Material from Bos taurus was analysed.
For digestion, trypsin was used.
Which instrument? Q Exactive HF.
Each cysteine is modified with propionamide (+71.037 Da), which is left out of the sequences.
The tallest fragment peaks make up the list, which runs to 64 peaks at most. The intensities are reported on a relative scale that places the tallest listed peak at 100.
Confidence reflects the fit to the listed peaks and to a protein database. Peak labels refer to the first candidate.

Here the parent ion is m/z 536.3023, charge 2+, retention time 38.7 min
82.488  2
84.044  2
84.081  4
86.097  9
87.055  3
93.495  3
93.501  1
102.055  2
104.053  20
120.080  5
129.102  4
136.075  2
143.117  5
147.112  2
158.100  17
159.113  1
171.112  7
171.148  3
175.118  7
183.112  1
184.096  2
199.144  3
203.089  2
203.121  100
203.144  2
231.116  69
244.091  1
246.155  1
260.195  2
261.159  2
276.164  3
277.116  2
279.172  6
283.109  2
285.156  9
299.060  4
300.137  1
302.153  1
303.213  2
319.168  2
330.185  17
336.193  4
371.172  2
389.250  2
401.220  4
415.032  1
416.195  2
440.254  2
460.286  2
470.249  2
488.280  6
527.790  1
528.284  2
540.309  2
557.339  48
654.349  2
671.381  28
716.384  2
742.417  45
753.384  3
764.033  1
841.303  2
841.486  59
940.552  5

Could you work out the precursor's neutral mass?
The m/z less the proton mass (1.00728), all multiplied by 2, is 1070.590 Da.

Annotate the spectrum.
175.118 = y1 +R | 276.164 = y2 +T | 389.250 = y3 +L | 460.286 = y4 +A | 557.339 = y5 +P | 279.172 = y5^2+ | 671.381 = y6 +N | 336.193 = y6^2+ | 742.417 = y7 +A | 841.486 = y8 +V | 940.552 = y9 +V | 231.116 = b2 +MV | 330.185 = b3 +V | 401.220 = b4 +A | 540.309 = y5-NH3 | 654.349 = y6-NH3 | 203.121 = a2 | 527.790 = parent-NH3^2+ | 143.117 = int(VA-CO) | 171.112 = int(VA) | 171.148 = int(VV-CO) | 199.144 = int(VV) | 285.156 = int(VAN) | 86.097 = Imm-L/I | 87.055 = Imm-N | 104.053 = Imm-M

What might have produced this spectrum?
MVVANPALTR
Probability correct: 99%

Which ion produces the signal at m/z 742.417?
m/z 742.417 is assigned as y7, that is, the last 7 residues (ANPALTR), charge 1+.

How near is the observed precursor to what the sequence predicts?
The error is -0.6 ppm relative to the theoretical m/z of 536.3026.

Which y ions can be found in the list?
y1, y2, y3, y4, y5, y6, y7, y8 and y9.